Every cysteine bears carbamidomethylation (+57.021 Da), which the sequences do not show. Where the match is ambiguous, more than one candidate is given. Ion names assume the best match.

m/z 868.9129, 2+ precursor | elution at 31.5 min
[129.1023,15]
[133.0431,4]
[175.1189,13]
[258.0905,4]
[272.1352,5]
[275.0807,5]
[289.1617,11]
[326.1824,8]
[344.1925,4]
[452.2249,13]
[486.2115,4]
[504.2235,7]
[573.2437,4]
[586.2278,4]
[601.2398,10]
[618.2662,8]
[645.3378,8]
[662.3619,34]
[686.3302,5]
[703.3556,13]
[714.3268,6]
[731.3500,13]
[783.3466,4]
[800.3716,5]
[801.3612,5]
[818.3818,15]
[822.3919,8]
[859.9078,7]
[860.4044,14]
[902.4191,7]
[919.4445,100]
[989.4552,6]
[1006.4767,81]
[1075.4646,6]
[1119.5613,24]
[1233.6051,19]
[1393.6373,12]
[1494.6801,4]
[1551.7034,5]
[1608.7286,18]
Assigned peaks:
| m/z | ion |
|---|---|
| 133.04 | Imm-C(cam) |
| 175.12 | y1 |
| 258.09 | PC internal |
| 272.14 | y2-NH3 |
| 275.08 | CN internal |
| 289.16 | y2 |
| 326.18 | b4-H2O |
| 344.19 | b4 |
| 452.22 | y3 |
| 486.21 | b5-H2O |
| 504.22 | b5 |
| 601.24 | b6-NH3 |
| 618.27 | b6 |
| 645.34 | y5-NH3 |
| 662.36 | y5 |
| 703.36 | a7 |
| 714.33 | b7-NH3 |
| 731.35 | b7 |
| 800.37 | b8-H2O |
| 801.36 | b8-NH3 |
| 818.38 | b8 |
| 822.39 | y6 |
| 859.91 | p-H2O++ |
| 860.40 | p-NH3++ |
| 902.42 | y7-NH3 |
| 919.44 | y7 |
| 989.46 | y8-NH3 |
| 1006.48 | y8 |
| 1075.46 | b10 |
| 1119.56 | y9 |
| 1233.61 | y10 |
| 1393.64 | y11 |
| 1494.68 | y12 |
| 1551.70 | y13 |
| 1608.73 | y14 |
Top candidate: KGGTCNLSPCPLYNR (prob. 99%)
Explained intensity: 94%; Backbone bonds with an ion: 13 of 14; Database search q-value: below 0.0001; Order taken from the database: P11-L12

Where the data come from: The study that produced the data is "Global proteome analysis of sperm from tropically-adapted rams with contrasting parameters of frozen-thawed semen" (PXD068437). The analysed material came from Ovis aries. Recorded for this sample: strain: hair sheep. The enzyme used for digestion was trypsin. Measurements were performed with Q Exactive Plus as the instrument.